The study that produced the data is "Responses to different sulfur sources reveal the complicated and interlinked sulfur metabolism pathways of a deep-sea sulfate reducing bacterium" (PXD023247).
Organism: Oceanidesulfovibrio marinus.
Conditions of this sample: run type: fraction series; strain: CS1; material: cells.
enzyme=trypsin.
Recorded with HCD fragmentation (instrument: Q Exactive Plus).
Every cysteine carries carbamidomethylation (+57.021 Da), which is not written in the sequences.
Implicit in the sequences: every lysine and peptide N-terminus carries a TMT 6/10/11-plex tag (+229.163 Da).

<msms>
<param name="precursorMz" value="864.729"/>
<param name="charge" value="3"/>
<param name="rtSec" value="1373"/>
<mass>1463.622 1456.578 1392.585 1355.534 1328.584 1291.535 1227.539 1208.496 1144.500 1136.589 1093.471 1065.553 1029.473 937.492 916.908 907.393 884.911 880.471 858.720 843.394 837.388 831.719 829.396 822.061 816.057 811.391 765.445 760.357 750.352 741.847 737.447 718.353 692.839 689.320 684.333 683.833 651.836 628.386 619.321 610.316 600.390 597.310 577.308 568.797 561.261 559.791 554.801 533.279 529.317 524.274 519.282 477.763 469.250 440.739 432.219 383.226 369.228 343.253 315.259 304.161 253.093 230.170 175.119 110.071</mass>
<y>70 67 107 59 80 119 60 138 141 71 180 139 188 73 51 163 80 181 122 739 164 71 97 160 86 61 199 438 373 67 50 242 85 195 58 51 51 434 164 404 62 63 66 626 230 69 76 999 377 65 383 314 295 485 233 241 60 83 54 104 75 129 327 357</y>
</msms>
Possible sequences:
- IGEVHDGQATM(+15.99)DWM(+15.99)AQEQER | 99%
Modified residues: oxidation on M11 and oxidation on M14; Chemical formula: C104[13C]4H167N30[15N]O39S2; Calculated monoisotopic mass: 2591.1583 Da; Share of listed intensity explained: 82%; Bonds covered: 18 of 19; Protein's organism: Oceanidesulfovibrio marinus; Observed mass: 2591.165 Da
Peak annotations:
imm. H	110.071
y1	175.119
cleaved tag	230.170
internal HD	253.093
y2	304.161
a1	315.259
b1	343.253
b5^2+	383.226
y3	432.219
b6^2+	440.739
b7^2+	469.250
b8-H2O^2+	524.274
b3	529.317
b8^2+	533.279
b9-H2O^2+	559.791
y4	561.261
b9^2+	568.797
a4	600.390
b10-H2O^2+	610.316
b10^2+	619.321
b4	628.386
b11-H2O^2+	683.833
b11-H2O^2+ M+1	684.333
y5	689.320
b11^2+	692.839
a5	737.447
b12^2+	750.352
y6	760.357
b5	765.445
b13^2+	843.394
p-H2O^3+	858.720
b6	880.471
y7	907.393
b14^2+	916.908
b7	937.492
y8-CH4SO	1029.473
b8	1065.553
y8	1093.471
b9	1136.589
y9-CH4SO	1144.500
y9	1208.496
y10-CH4SO	1291.535
y10	1355.534
y11-CH4SO	1392.585
y11	1456.578
y12-CH4SO	1463.622